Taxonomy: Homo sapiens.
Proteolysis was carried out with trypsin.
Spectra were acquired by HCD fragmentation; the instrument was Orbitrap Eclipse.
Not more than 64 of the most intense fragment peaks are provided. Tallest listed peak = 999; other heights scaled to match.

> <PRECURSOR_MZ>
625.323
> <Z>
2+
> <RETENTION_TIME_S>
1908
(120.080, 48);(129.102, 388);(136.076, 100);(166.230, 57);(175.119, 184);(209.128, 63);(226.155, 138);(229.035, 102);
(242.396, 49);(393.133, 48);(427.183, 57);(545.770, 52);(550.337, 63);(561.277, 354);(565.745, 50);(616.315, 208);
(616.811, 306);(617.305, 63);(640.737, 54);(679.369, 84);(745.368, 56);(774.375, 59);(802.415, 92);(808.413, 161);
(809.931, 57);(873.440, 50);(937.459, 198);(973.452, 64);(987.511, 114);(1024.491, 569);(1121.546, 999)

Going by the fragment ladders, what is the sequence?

Given a precursor m/z of 625.323 and a charge of 2+, the neutral mass equals 1248.631 Da.

y-ion ladder, read starting at the C-terminus, from H2O plus a proton (19.018):
y1 175.119: +156.101 = R
y? 550.337: +375.218 = a stretch that the mass alone does not identify
y? 679.369: +129.032 = E
y? 808.413: +129.044 = E
y? 937.459: +129.046 = E
y? 1024.491: +87.032 = S
y? 1121.546: +97.055 = P
End of the y ladder to MH+: 128.09 = K

Putting the steps together: KPSEEE[375.218 Da]R. This is not a full sequence.

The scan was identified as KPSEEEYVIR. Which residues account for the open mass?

The gap of 375.218 is YVI, calculated 375.216.
The whole peptide comes to 1248.635 Da, against 1248.631 measured.

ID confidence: very high
Fragment matches:
y1 +R: 175.119
y4 +YVI: 550.337
y5 +E: 679.369
y6 +E: 808.413
y7 +E: 937.459
y8 +S: 1024.491
y9 +P: 1121.546
y9^2: 561.277
b2 +KP: 226.155
b2-17: 209.128
parent-18^2: 616.315
parent-17^2: 616.811
immonium Y: 136.076